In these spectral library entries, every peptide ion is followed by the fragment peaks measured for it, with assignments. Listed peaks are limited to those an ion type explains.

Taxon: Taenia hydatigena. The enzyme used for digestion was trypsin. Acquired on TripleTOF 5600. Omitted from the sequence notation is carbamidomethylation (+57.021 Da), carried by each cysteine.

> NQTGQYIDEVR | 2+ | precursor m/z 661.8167
243.111[29%] b2
274.192[42%] y2
403.237[18%] y3
518.252[29%] y4
631.325[20%] y5
652.819[16%] precursor-H2O++
794.396[62%] y6
922.458[22%] y7
979.477[63%] y8
1080.522[100%] y9
Reliability: 99%

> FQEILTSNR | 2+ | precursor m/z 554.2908
120.083[23%] imm(F)
175.116[3%] y1
259.105[12%] b2-NH3
272.139[4%] y2-NH3
276.133[28%] b2
289.159[3%] y2
359.172[2%] y3-NH3
371.192[2%] int(QEI)
376.191[6%] y3
377.188[4%] a3
405.176[24%] b3
460.220[4%] y4-NH3
477.241[21%] y4
490.265[3%] a4
501.228[2%] b4-NH3
518.254[8%] b4
545.277[2%] precursor-H2O++
545.779[4%] precursor-NH3++
572.305[2%] y5-H2O
590.324[52%] y5
631.341[3%] b5
703.401[33%] y6
814.433[5%] y7-H2O
815.407[2%] y7-NH3
832.448[100%] y7
942.494[5%] y8-H2O
943.473[6%] y8-NH3
960.525[4%] y8
Reliability: 99%

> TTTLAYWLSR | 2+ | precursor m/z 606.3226
136.076[4%] imm(Y)
159.092[5%] imm(W)
175.107[10%] a2
175.120[7%] y1
185.093[9%] b2-H2O
187.145[11%] int(TL-CO)
197.128[5%] int(TL-H2O)
203.104[10%] b2
215.141[7%] int(TL)
245.126[4%] y2-NH3
262.151[10%] y2
286.140[24%] b3-H2O
286.178[4%] int(TLA)
304.153[8%] b3
350.151[5%] int(YW)
375.234[10%] y3
399.226[9%] b4-H2O
421.187[5%] int(AYW)
449.239[4%] int(TLAY)
496.266[6%] y8-H2O++
505.278[4%] y8++
544.286[4%] y4-NH3
561.315[32%] y4
707.349[4%] y5-NH3
724.383[59%] y5
795.414[100%] y6
908.492[40%] y7
991.534[5%] y8-H2O
1009.535[56%] y8
Reliability: 99%

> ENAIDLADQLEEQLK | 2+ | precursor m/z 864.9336
226.083[74%] b2-H2O
229.116[14%] int(ID)
244.092[61%] b2
260.198[23%] y2
297.119[67%] b3-H2O
300.156[20%] int(AID)
315.130[100%] b3
371.231[23%] y3-NH3
372.175[13%] int(LEE)
388.254[27%] y3
400.217[17%] a4
410.203[22%] b4-H2O
411.194[17%] b4-NH3
428.208[17%] b4
499.282[21%] y4-H2O
517.303[34%] y4
525.235[15%] b5-H2O
526.212[20%] b5-NH3
543.234[31%] b5
639.294[16%] b6-NH3
646.337[14%] y5
656.329[24%] b6
710.326[13%] b7-NH3
727.357[16%] b7
759.414[30%] y6
856.407[14%] precursor-NH3++
870.462[22%] y7-NH3
887.474[23%] y7
1002.513[58%] y8
1073.538[82%] y9
1186.637[39%] y10
1301.668[72%] y11
1414.723[39%] y12
Reliability: 99%

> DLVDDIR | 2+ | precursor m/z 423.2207
175.121[4%] y1
201.124[55%] a2
229.119[26%] b2
271.173[2%] y2-NH3
288.202[44%] y2
310.180[1%] b3-H2O
328.185[7%] b3
403.230[10%] y3
443.215[2%] b4
501.236[1%] y4-NH3
518.257[45%] y4
617.322[100%] y5
730.416[1%] y6
845.432[11%] precursor
Reliability: 99%